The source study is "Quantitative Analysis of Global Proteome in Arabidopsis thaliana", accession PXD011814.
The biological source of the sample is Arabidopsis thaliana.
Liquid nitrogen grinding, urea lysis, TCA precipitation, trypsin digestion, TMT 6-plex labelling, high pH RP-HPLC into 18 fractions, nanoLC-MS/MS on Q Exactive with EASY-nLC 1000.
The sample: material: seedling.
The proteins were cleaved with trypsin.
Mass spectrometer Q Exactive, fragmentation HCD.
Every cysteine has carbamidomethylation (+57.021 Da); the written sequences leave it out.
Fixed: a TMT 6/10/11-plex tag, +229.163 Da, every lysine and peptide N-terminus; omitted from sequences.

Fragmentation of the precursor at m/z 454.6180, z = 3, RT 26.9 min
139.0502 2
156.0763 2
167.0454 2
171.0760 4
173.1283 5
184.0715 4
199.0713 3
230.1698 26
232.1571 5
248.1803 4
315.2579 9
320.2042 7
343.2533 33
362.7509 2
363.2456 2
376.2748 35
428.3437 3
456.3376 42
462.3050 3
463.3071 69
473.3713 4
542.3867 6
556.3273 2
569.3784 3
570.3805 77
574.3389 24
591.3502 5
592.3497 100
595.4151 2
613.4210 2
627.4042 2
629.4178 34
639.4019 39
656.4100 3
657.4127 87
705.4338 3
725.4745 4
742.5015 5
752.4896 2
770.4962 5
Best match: LLNSIESK
Reliability: firm, 99%
Other contenders: n/a
Mods: only the fixed ones | Formula: C55[13C]8H110N12[15N]2O18 | Calculated monoisotopic mass: 1360.8332 Da | Precursor mass error: -0.7 ppm | Share of listed intensity explained: 90% | Bonds covered: 7 of 7
Fragment annotation: 230.17 = tag ion, 232.16 = y2++, 315.26 = a1+, 343.25 = b1+, 376.27 = y1+, 428.34 = a2+, 456.34 = b2+, 463.31 = y2+, 542.39 = a3+, 570.38 = b3+, 574.34 = y3-H2O+, 592.35 = y3+, 629.42 = a4+, 639.40 = b4-H2O+, 657.41 = b4+, 705.43 = y4+, 742.50 = a5+, 752.49 = b5-H2O+, 770.50 = b5+